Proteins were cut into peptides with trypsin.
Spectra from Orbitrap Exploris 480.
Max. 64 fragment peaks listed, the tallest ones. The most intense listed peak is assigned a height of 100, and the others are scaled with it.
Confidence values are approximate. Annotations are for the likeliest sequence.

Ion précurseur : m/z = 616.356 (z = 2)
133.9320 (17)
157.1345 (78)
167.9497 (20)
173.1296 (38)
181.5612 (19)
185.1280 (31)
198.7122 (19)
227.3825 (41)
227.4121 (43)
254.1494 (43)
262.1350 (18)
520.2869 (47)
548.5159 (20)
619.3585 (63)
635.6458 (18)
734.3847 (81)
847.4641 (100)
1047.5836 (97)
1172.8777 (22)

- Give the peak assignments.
  y4 at 520.2869; y5 +V at 619.3585; y6 +D at 734.3847; y7 +L at 847.4641; y9 +SI at 1047.5836; b2 +AI at 185.1280; b3-H2O at 254.1494; a2 at 157.1345

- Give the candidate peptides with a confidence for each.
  {"AISILDVFPTR": 0.99}

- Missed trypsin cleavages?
  No missed cleavages.

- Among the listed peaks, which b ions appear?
  b2.

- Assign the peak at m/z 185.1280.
  m/z 185.1280, ion b2, the first 2 residues (AI), charge 1+.